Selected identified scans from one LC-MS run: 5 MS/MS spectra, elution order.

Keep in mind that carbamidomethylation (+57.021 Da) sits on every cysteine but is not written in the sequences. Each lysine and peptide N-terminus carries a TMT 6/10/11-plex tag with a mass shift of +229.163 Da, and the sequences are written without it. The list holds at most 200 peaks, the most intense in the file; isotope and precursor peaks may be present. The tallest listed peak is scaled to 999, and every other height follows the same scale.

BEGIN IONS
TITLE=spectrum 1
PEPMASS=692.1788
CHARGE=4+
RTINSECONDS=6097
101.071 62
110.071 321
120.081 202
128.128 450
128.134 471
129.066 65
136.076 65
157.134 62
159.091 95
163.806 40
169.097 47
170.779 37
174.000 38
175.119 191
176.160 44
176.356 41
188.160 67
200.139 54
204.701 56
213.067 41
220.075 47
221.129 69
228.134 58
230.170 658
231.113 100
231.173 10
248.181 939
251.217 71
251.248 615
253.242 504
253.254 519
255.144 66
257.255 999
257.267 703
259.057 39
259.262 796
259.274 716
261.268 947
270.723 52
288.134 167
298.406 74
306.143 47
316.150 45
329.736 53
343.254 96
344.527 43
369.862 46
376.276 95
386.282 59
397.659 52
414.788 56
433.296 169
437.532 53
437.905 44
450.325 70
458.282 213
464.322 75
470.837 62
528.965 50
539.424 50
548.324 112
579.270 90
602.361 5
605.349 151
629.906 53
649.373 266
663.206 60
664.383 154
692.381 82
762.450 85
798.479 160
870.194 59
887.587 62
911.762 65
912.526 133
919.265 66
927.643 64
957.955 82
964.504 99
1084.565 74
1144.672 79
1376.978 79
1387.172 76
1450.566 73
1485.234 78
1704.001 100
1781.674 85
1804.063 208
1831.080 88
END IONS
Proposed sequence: KAIGVVGQIKGDNPVTVNIR
Reliability: 90%
Other possibilities: n/a
Ions assigned: y_1 = 175.119 | y_5 = 602.361 | y_7 = 798.479 | y_8 = 912.526 | y_10 = 1084.565 | b_2^2 = 329.736 | b_3^2 = 386.282 | b_4^2 = 414.788 | b_5 = 927.643 | b_5^2 = 464.322 | Q immonium = 101.071 | cleaved tag = 230.170 | reporter = 128.128 | reporter = 128.134 | cleaved tag isotope = 231.173

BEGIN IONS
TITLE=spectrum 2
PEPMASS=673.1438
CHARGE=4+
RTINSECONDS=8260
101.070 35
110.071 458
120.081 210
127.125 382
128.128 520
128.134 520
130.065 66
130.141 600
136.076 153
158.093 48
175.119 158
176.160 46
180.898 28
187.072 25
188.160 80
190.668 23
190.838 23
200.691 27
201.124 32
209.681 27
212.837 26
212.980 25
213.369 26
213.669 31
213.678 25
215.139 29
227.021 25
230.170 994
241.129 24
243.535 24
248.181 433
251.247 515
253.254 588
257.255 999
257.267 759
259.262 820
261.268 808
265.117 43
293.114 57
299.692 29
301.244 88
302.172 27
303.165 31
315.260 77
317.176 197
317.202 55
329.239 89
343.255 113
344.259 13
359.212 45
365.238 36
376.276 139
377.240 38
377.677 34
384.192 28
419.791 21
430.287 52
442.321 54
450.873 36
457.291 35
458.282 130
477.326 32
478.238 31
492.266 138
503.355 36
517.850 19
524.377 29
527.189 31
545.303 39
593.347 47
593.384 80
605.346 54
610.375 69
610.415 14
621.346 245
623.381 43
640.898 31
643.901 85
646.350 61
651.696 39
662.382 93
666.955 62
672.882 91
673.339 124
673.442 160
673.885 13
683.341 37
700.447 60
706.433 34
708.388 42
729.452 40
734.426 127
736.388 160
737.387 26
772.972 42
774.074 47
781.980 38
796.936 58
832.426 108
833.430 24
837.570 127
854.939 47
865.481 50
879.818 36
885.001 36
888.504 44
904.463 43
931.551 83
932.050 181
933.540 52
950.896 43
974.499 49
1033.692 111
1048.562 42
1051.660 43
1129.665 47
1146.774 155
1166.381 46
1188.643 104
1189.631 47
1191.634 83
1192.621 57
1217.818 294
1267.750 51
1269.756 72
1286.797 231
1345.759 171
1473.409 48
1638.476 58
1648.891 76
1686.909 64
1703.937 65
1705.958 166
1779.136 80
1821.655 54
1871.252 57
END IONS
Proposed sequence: HKIPVIALVGNDAAWTQIER
Reliability: 90%
Other possibilities: n/a
Ions assigned: y_1 = 175.119 | y_4 = 545.303 | y_5 = 646.350 | y_6 = 832.426 | y_8 = 974.499 | b_3 = 837.570 | b_5 = 1033.692 | b_6 = 1146.774 | b_7 = 1217.818 | b_9^3 = 477.326 | y_1-NH3 = 158.093 | Q immonium = 101.070 | H immonium = 110.071 | cleaved tag = 230.170 | reporter = 127.125 | reporter = 128.128 | reporter = 128.134 | reporter = 130.141 | y_6 isotope = 833.430

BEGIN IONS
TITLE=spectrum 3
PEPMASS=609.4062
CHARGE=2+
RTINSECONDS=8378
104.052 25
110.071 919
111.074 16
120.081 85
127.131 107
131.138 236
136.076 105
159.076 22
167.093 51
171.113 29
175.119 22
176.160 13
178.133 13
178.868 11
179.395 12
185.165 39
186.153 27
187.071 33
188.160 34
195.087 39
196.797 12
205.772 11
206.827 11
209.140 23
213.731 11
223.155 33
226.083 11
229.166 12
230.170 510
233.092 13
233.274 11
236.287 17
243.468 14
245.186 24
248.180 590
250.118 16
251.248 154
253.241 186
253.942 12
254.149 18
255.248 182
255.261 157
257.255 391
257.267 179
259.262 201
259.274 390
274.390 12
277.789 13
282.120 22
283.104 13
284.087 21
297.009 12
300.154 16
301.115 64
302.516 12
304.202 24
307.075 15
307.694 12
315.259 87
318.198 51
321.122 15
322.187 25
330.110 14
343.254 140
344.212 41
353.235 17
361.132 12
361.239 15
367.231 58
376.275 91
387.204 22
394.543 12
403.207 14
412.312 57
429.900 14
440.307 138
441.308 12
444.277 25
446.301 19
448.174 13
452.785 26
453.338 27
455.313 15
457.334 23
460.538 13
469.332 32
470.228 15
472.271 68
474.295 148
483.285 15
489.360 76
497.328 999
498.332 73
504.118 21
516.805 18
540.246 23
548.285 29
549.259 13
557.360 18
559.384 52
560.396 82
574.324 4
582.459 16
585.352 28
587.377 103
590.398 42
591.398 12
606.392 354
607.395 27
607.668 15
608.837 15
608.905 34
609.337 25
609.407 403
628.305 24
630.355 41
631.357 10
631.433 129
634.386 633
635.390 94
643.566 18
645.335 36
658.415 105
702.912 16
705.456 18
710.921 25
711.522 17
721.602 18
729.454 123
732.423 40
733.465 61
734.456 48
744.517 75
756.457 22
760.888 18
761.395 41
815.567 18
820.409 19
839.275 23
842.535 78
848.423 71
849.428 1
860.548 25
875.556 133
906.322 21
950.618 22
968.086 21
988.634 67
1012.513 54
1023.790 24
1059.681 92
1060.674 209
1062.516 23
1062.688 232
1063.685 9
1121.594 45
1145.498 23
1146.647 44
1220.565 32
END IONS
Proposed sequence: LMLAALK
Reliability: 90%
Other possibilities: n/a
Ions assigned: y_1 = 376.275 | y_2 = 489.360 | y_3 = 560.396 | y_4 = 631.433 | y_5 = 744.517 | y_6 = 875.556 | b_1 = 343.254 | b_2 = 474.295 | b_3 = 587.377 | b_4 = 658.415 | b_5 = 729.454 | b_6 = 842.535 | a_1 = 315.259 | a_2 = 446.301 | a_3 = 559.384 | parent^2 = 609.407 | M immonium = 104.052 | cleaved tag = 230.170 | reporter = 127.131 | reporter = 131.138

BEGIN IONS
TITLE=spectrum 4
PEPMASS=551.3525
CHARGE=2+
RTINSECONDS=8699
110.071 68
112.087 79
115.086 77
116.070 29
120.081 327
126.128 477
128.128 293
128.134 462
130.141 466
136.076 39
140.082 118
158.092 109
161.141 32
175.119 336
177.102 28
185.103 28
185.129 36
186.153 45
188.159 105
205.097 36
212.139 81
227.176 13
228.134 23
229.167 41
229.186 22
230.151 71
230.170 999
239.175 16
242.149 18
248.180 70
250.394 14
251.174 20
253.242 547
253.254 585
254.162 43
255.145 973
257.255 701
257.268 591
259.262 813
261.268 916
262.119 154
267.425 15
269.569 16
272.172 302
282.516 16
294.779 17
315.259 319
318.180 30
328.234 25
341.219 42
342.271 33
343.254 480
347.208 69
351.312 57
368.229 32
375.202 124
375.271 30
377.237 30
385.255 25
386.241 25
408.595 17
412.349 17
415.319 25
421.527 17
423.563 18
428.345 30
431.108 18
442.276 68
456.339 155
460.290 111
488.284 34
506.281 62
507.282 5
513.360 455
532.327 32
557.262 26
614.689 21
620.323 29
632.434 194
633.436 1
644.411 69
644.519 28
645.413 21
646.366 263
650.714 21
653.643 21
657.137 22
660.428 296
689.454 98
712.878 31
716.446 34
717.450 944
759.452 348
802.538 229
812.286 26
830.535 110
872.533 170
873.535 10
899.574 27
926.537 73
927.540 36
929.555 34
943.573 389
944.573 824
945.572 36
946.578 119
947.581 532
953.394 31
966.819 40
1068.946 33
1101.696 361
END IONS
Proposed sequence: LLGFGLPR
Reliability: 99%
Other possibilities: n/a
Ions assigned: y_1 = 175.119 | y_2 = 272.172 | y_3 = 385.255 | y_4 = 442.276 | y_6 = 646.366 | y_7 = 759.452 | b_1 = 343.254 | b_2 = 456.339 | b_3 = 513.360 | b_4 = 660.428 | b_5 = 717.450 | b_6 = 830.535 | y_1-NH3 = 158.092 | y_2-H2O = 254.162 | y_2-NH3 = 255.145 | y_3-NH3 = 368.229 | a_1 = 315.259 | a_2 = 428.345 | a_4 = 632.434 | a_5 = 689.454 | a_6 = 802.538 | parent = 1101.696 | internal GFG = 262.119 | internal LGF = 318.180 | internal LGFG = 375.202 | R-NH3 immonium = 112.087 | F immonium = 120.081 | cleaved tag = 230.170 | reporter = 126.128 | reporter = 128.128 | reporter = 128.134 | reporter = 130.141 | a_4 isotope = 633.436

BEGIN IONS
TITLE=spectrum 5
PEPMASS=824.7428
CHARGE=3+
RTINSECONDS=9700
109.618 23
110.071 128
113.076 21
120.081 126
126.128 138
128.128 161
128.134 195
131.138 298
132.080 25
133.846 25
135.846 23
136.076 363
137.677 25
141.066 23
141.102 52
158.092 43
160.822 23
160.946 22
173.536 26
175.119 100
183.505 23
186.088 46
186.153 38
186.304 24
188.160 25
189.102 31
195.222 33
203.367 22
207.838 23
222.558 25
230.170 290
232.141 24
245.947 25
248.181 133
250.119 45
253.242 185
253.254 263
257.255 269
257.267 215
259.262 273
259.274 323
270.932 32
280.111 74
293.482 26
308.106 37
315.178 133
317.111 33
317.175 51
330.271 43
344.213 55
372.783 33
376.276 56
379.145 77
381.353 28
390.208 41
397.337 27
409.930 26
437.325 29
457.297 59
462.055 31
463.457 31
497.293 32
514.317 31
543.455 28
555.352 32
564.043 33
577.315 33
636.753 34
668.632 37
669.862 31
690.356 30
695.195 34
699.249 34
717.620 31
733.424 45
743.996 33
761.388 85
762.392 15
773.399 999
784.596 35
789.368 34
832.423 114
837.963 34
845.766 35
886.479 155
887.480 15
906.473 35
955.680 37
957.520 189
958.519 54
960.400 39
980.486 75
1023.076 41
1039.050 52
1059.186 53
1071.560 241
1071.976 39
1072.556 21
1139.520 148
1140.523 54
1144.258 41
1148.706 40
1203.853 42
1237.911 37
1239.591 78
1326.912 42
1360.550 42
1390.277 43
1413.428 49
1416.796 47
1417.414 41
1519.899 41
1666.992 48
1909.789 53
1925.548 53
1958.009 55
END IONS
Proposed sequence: NIGSGDIANYVCFAANSVGTGR
Reliability: 99%
Other possibilities: n/a
Ions assigned: y_1 = 175.119 | y_2 = 232.141 | y_4 = 390.208 | y_7 = 690.356 | y_8 = 761.388 | y_9 = 832.423 | y_11 = 1139.520 | b_1 = 344.213 | b_2 = 457.297 | b_3 = 514.317 | b_6 = 773.399 | b_7 = 886.479 | b_8 = 957.520 | b_9 = 1071.560 | y_1-NH3 = 158.092 | y_3-H2O = 315.178 | b_3-NH3 = 497.293 | internal GSGD = 317.111 | internal CFA = 379.145 | F immonium = 120.081 | Y immonium = 136.076 | cleaved tag = 230.170 | reporter = 126.128 | reporter = 128.128 | reporter = 128.134 | reporter = 131.138 | y_8 isotope = 762.392 | b_7 isotope = 887.480 | b_8 isotope = 958.519 | b_9 isotope = 1072.556 | y_11 isotope = 1140.523

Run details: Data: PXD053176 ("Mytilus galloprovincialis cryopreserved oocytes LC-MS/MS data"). Origin (species): Mytilus galloprovincialis. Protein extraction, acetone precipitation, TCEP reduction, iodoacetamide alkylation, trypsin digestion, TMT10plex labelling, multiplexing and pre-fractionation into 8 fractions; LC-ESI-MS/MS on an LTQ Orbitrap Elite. The sample: material: oocytes; multiplexed conditions: seawater control, DMSO 1.5 M, ethylene glycol 1.5 M, each cryoprotectant with flash freezing or monitored slow freezing; fraction: 8. The protease here was trypsin. MS instrument: LTQ Orbitrap Elite.